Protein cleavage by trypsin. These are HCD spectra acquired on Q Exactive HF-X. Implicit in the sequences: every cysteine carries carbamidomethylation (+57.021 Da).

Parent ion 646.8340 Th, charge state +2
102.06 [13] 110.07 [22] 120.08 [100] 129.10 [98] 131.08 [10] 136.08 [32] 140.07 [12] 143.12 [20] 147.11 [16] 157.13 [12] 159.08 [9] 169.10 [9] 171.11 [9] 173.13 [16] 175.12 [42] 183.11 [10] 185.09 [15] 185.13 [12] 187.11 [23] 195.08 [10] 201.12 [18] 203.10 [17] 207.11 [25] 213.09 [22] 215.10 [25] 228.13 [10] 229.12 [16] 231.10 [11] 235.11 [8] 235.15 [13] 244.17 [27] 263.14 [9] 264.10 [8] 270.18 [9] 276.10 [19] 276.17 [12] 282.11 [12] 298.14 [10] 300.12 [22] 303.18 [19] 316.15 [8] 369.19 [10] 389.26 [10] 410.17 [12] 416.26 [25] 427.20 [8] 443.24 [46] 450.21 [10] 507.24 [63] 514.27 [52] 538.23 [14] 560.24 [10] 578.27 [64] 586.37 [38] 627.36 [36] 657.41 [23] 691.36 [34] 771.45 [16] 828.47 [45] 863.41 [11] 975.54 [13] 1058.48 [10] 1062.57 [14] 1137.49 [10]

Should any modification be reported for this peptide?
No.

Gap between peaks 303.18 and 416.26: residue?
With a residue mass of 113.08, leucine or isoleucine (L/I) matches the gap of 113.08.

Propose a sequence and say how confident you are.
ETSFGNAGIIQR, 0.99

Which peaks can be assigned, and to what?
a1	102.06
immonium F	120.08
y1	175.12
a2	203.10
b2-H2O	213.09
b2	231.10
b3-H2O	300.12
y2	303.18
y3	416.26
y5	586.37
y6	657.41
y7	771.45
y8	828.47
y9	975.54
y10	1062.57
Probable co-eluting peptide: VYM(+15.99)QPASEGTGIIAGGAM(+15.99)R/3 at m/z 647.65, with b2 263.14, b3 410.17, y4 450.21, y5 507.24, b4 538.23, y6 578.27, y7 691.36, b11 1137.49